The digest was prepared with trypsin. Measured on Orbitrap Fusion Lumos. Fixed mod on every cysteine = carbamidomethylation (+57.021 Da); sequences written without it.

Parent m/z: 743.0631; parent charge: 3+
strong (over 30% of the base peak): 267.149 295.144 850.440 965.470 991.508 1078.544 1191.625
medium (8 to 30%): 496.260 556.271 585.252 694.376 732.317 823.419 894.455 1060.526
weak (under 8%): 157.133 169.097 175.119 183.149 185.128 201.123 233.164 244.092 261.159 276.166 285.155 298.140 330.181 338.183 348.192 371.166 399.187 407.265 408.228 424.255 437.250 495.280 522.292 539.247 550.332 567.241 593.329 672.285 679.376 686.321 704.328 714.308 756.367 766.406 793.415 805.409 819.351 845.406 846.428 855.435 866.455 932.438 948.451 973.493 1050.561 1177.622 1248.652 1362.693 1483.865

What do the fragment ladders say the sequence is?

Converting the precursor at m/z 743.0631 (3+) to neutral mass gives 2226.167 Da.

We read the y series from the C-terminus, starting from water plus a proton (19.018):
y1 175.119: +156.101 = R
y2 338.183: +163.064 = Y
y3 437.250: +99.067 = V
y4 550.332: +113.082 = L/I
y5 679.376: +129.044 = E
y6 793.415: +114.039 = N
y7 850.440: +57.025 = G
y8 965.470: +115.030 = D
y9 1078.544: +113.074 = L/I
y10 1177.622: +99.078 = V
y11 1248.652: +71.030 = A
y12 1362.693: +114.041 = N
From the end of the y ladder to the whole peptide (MH+): 864.48 = an unassigned stretch

Series: b; read from: N-terminus; start: a proton (1.007):
b2 185.128: +184.121 = maybe A + L/I; order not shown
b 556.271: +371.143 = an unassigned stretch
b 766.406: +210.135 = maybe L/I + P; order not shown
b 1050.561: +284.155 = maybe Q + R; order not shown

Between the cleavages of b 766.406 and y 1362.693, by the precursor mass: 99.08 = V

What the steps support is [gap 184.121][gap 371.143][gap 210.135]VNAVLDGNELVYR; they leave the rest open. Each L may be isoleucine.

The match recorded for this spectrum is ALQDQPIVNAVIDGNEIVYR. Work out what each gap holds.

- AL: calculated 184.121, observed 184.121
- QDQ: calculated 371.144, observed 371.143
- PI: calculated 210.137, observed 210.135
Its calculated mass is 2226.164 Da, and the precursor gives 2226.167.

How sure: 99%
Peak annotations: 1078.54 y9+; 965.47 y8+; 850.44 y7+; 1060.53 y9-H2O+; 556.27 b5+; 1177.62 y10+; 437.25 y3+; 539.25 b5-NH3+; 550.33 y4+; 1362.69 y12+; 175.12 y1+; 793.42 y6+; 948.45 y8-NH3+; 1050.56 b10+; 1248.65 y11+; 766.41 b7+; 679.38 y5+; 424.26 internal PIVN; 157.13 a2+; 338.18 y2+; 285.16 internal VNA; 185.13 b2+